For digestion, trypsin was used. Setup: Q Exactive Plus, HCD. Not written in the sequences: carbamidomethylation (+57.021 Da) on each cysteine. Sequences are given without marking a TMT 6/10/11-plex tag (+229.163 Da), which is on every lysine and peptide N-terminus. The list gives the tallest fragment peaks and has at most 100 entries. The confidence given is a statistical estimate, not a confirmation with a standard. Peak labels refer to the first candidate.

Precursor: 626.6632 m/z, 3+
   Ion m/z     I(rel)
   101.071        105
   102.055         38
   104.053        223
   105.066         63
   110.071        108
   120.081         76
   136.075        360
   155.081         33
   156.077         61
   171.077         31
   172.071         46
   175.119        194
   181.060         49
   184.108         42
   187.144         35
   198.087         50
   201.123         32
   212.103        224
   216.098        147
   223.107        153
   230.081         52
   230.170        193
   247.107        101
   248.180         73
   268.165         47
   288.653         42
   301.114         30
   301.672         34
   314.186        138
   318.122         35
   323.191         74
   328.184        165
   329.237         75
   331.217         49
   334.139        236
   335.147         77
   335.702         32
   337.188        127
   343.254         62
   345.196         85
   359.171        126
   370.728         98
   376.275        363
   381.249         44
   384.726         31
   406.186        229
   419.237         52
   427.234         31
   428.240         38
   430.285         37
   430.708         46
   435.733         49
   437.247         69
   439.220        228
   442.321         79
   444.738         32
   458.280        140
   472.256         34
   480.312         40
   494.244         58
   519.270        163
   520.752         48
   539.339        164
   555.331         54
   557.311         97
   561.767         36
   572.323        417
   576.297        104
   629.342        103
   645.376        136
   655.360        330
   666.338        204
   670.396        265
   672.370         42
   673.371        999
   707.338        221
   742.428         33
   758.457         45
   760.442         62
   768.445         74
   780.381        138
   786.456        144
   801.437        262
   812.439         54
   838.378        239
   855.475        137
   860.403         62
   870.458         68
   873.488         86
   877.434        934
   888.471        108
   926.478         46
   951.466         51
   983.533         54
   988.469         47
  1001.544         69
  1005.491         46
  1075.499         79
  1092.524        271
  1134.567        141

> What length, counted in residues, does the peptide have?
Peptide length = 14 residues.

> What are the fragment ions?
| m/z | ion |
|---|---|
| 673.371 | b4+ |
| 877.434 | y7+ |
| 572.323 | b3+ |
| 655.360 | b4-H2O+ |
| 1092.524 | y9+ |
| 406.186 | y3+ |
| 439.220 | y7++ |
| 212.103 | int. PN |
| 666.338 | y5+ |
| 175.119 | y1+ |
| 230.170 | cleaved tag |
| 519.270 | y4+ |
| 216.098 | int. NT |
| 786.456 | b5+ |
| 458.280 | b2+ |
| 780.381 | y6+ |
| 855.475 | b6-H2O+ |
| 645.376 | a4+ |
| 359.171 | int. PNF |
| 101.071 | imm Q |
| 873.488 | b6+ |
| 345.196 | b1+ |
| 1075.499 | y9-NH3+ |
| 335.147 | y2+ |
| 120.081 | imm F |
| 768.445 | b5-H2O+ |
| 1001.544 | b7+ |
| 860.403 | y7-NH3+ |
| 983.533 | b7-H2O+ |
| 198.087 | int. NT-H2O |
| 988.469 | y8-NH3+ |
| 1005.491 | y8+ |
| 430.708 | y7-NH3++ |
| 758.457 | a5+ |
| 184.108 | int. PN-CO |
| 430.285 | a2+ |
| 318.122 | y2-NH3+ |
| 472.256 | int. PNFL |
| 201.123 | int. IS |

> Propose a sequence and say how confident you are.
DINTISQPNFLACR (99%)

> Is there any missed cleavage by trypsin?
The peptide contains none.

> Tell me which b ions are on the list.
b1, b2, b3, b4, b5, b6 and b7.